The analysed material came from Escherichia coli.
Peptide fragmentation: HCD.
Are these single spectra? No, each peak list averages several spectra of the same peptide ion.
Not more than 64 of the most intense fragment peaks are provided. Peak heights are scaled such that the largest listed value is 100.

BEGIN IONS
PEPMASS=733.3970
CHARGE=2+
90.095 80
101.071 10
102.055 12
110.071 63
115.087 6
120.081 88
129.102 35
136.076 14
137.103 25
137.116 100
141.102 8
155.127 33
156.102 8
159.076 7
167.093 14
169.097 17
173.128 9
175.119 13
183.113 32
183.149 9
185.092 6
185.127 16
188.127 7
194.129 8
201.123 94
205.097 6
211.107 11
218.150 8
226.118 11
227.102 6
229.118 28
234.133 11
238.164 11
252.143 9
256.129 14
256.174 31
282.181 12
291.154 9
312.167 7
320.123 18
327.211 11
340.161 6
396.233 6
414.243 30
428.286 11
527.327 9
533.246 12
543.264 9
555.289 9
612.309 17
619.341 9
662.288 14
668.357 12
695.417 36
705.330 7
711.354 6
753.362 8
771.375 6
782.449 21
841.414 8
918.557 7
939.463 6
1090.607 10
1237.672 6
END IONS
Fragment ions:
155.13,y1
256.17,y2
327.21,y3
414.24,y4
527.33,y5
695.42,y7
782.45,y8
918.56,y9
1090.61,y11
1237.67,y12
619.34,y12 2+
229.12,b2
771.38,b7
939.46,b9
137.12,y1-H2O
238.16,y2-H2O
396.23,y4-H2O
211.11,b2-H2O
753.36,b7-H2O
102.06,a1
201.12,a2
256.13,internal SPA
282.18,internal PAI
320.12,internal FGD
120.08,immonium F
Top hit: EVFGDK(+8)SPAISATK(+8)
Posterior probability: 99%
Chemical formula: C52[13C]12H104N12[15N]4O22 | Calculated monoisotopic mass: 1464.7795 Da | Intensity explained: 52%